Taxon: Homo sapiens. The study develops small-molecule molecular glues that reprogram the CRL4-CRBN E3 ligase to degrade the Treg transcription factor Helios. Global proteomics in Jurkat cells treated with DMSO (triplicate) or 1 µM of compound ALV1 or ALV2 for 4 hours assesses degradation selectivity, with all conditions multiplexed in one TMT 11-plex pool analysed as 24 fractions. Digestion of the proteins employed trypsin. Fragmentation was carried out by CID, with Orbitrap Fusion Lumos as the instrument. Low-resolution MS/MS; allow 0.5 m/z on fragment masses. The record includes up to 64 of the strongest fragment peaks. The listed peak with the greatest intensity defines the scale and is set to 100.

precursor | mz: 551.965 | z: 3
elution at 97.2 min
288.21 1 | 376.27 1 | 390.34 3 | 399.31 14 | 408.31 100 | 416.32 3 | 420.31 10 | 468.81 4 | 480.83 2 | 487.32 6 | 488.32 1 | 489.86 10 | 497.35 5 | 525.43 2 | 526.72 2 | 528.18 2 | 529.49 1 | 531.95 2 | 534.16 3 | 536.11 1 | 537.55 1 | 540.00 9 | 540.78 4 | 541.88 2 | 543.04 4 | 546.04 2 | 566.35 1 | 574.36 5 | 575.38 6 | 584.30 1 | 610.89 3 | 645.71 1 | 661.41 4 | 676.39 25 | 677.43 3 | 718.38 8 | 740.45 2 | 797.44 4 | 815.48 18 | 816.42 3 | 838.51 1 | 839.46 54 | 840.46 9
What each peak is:
408.31: y8++
839.46: b5
676.39: b4
815.48: y8
399.31: y8-H2O++ or y3-NH3
420.31: b5++
489.86: y9++
840.46: b5 13C
718.38: y7
575.38: b9-H2O++
487.32: y4
574.36: y5
497.35: b7++
468.81: b6++
661.41: y6
797.44: y8-H2O
416.32: y3
610.89: b10-H2O++
816.42: y8 13C
677.43: b4 13C
740.45: b12++
488.32: y4 13C
Top candidate: [TMT6plex]-VFAEYPGSSAQLR (confidence 99%)
Modified residues: a TMT 6/10/11-plex tag on the N-terminus
Backbone bonds with an ion: 8 of 12
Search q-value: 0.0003
Measured neutral mass: 1652.873 Da